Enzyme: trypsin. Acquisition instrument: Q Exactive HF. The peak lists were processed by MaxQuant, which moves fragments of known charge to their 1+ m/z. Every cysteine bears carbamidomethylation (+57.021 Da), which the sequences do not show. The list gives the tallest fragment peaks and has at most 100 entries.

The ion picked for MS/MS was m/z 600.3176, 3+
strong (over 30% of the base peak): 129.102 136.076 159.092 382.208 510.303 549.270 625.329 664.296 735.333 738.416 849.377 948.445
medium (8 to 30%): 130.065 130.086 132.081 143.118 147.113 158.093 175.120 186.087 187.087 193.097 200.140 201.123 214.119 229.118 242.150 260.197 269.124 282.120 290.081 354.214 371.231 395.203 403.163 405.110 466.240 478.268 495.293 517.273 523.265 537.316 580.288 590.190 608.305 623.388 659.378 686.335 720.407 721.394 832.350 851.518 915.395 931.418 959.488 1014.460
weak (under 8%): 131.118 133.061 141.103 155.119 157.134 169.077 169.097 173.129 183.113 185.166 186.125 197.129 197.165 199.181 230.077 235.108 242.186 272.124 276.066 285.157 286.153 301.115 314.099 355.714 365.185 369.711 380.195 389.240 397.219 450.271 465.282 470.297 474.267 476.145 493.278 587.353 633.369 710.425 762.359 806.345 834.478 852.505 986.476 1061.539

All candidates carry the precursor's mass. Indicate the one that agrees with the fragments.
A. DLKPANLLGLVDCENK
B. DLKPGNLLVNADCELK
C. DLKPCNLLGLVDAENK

DLKPGNLLVNADCELK, choice B.

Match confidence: 99%
Annotation: 849.377: y7; 738.416: b7; 625.329: b6; 948.445: y8; 129.102: y1-18; 735.333: y6; 549.270: y4; 382.208: internal PGNL; 664.296: y5; 201.123: a2; 260.197: y2; 608.305: b6-17; 832.350: y7-17; 269.124: internal PGN; 495.293: internal PGNLL; 147.113: y1; 721.394: b7-17; 720.407: b7-18; 405.110: internal DCE; 229.118: b2; 931.418: y8-17; 403.163: internal CEL; 371.231: y3-18; 130.086: y1-17; 493.278: b5-18; 834.478: b8-17; 397.219: internal KPGN; 301.115: internal NAD; 476.145: internal ADCE; 389.240: y3; 369.711: b7(2+); 1061.539: y9; 242.186: y2-18; 285.157: internal GNL